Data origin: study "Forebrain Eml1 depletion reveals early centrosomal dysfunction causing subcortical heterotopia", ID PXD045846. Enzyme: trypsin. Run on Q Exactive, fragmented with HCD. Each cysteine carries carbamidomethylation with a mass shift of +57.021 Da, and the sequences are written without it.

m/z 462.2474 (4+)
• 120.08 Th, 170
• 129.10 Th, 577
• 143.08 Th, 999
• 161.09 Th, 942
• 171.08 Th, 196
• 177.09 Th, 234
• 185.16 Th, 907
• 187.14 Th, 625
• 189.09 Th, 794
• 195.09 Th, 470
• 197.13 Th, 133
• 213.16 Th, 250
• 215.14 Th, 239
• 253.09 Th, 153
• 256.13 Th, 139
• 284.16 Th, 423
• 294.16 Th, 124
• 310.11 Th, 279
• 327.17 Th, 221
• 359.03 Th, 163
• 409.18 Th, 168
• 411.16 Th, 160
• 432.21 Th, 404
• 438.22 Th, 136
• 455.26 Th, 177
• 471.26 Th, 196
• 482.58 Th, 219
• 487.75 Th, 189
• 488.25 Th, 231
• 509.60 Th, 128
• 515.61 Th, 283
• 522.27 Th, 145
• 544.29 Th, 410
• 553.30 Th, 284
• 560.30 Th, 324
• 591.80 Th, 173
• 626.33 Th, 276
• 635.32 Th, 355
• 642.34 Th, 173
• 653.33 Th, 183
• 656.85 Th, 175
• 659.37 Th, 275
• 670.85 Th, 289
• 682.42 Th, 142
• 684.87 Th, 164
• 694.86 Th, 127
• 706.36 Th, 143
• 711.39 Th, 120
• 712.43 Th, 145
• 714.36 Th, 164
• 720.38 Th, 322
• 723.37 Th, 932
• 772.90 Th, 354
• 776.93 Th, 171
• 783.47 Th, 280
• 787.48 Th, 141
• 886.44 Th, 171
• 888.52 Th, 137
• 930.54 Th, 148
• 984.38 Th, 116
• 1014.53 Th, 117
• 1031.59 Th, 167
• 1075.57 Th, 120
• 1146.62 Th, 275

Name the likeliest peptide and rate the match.
STLVGHDTFTKVKPSAAS (99%)

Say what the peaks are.
177.09 y2 | 432.21 y5 | 560.30 y6 | 659.37 y7 | 626.33 y12(2+) | 694.86 y13(2+) | 723.37 y14(2+) | 482.58 y14(3+) | 772.90 y15(2+) | 515.61 y15(3+) | 553.30 y16(3+) | 189.09 b2 | 642.34 y7-NH3 | 714.36 y14-H2O(2+) | 171.08 b2-H2O | 284.16 b3-H2O | 635.32 b12-NH3(2+) | 161.09 a2 | 143.08 int. AA | 185.16 int. LV-CO | 187.14 int. TL-CO | 195.09 int. GH | 197.13 int. TL-H2O | 213.16 int. LV | 215.14 int. TL | 253.09 int. HD | 256.13 int. PSA | 294.16 int. VGH | 310.11 int. GHD | 327.17 int. PSAA | 409.18 int. VGHD | 411.16 int. GHDT | 120.08 Imm-F

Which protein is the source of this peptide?
Streptavidin (P22629, Streptomyces avidinii), residues 146 to 163.

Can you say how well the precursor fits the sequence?
Using the theoretical m/z of 462.2481, one obtains an error of -1.5 ppm.

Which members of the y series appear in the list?
y2, y5, y6, y7, y12, y13, y14, y15 and y16.